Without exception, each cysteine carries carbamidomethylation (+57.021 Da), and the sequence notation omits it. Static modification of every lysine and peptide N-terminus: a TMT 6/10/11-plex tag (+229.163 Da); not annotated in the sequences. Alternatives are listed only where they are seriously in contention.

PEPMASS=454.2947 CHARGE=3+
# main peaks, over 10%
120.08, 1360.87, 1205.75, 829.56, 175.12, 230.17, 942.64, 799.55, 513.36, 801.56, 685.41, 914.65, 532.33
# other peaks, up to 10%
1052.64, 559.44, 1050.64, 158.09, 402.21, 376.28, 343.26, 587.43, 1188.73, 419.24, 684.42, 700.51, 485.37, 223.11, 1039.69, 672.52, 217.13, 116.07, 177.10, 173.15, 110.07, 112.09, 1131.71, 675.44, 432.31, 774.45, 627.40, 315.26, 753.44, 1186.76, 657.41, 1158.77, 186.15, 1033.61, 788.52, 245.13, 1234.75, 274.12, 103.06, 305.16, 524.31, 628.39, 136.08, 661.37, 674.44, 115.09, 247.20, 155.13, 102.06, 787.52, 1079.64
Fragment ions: 175.12 = y1, 419.24 = y3, 532.33 = y4, 661.37 = y5, 774.45 = y6, 587.43 = b1, 700.51 = b2, 829.56 = b3, 942.64 = b4, 1039.69 = b5, 1186.76 = b6, 158.09 = y1-17, 305.16 = y2-17, 402.21 = y3-17, 559.44 = a1, 672.52 = a2, 801.56 = a3, 914.65 = a4, 1158.77 = a6, 1360.87 = parent, 217.13 = internal PF-28, 245.13 = internal PF, 102.06 = Imm-E, 112.09 = Imm-R-17, 120.08 = Imm-F, 230.17 = cleaved tag
Sequence: KLELPFR [99%]
Calculated monoisotopic mass: 1359.8644 Da; Matched intensity: 63%; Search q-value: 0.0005; Species: Cupriavidus necator; Neutral mass: 1359.862 Da

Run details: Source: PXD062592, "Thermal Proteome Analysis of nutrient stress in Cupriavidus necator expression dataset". Sampled organism(s): Cupriavidus necator H16. The sample: strain: H16; material: cells. Protease used: trypsin. The mass spectrometer used for acquisition was Q Exactive. Charge deconvolution was applied to those fragments whose charge was readable.